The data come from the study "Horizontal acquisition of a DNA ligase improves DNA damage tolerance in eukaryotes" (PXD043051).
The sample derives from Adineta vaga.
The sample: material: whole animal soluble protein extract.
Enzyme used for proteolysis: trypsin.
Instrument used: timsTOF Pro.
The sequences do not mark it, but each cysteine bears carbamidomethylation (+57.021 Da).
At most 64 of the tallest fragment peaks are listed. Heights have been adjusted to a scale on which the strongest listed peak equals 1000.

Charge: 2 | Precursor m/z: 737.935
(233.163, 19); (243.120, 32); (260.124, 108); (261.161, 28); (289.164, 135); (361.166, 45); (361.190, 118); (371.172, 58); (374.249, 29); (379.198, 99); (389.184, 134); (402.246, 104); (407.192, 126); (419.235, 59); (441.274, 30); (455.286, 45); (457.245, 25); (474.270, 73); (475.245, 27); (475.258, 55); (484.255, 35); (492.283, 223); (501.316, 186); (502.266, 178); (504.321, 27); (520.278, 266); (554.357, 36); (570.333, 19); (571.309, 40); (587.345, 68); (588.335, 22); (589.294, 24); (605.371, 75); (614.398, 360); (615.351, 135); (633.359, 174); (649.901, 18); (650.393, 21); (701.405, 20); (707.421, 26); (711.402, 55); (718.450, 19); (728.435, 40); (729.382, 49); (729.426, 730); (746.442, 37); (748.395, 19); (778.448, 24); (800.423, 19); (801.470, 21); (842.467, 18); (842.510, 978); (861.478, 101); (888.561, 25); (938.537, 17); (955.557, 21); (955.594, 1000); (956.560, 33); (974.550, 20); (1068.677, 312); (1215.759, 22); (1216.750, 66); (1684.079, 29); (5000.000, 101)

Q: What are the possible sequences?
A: TGTFILLDIVLNR
Reliability: 99%
Runners-up: nothing close

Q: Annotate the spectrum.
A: 289.164 is y2, 402.246 is y3, 501.316 is y4, 614.398 is y5, 729.426 is y6, 842.510 is y7, 955.594 is y8, 1068.677 is y9, 1215.759 is y10, 260.124 is b3, 407.192 is b4, 520.278 is b5, 633.359 is b6, 746.442 is b7, 861.478 is b8, 974.550 is b9, 649.901 is y11-H2O++, 650.393 is y11-NH3++, 389.184 is b4-H2O, 502.266 is b5-H2O, 615.351 is b6-H2O, 728.435 is b7-H2O, 379.198 is a4, 492.283 is a5, 718.450 is a7, 233.163 is internal FI-CO, 261.161 is internal FI, 441.274 is internal LDIV, 455.286 is internal ILLD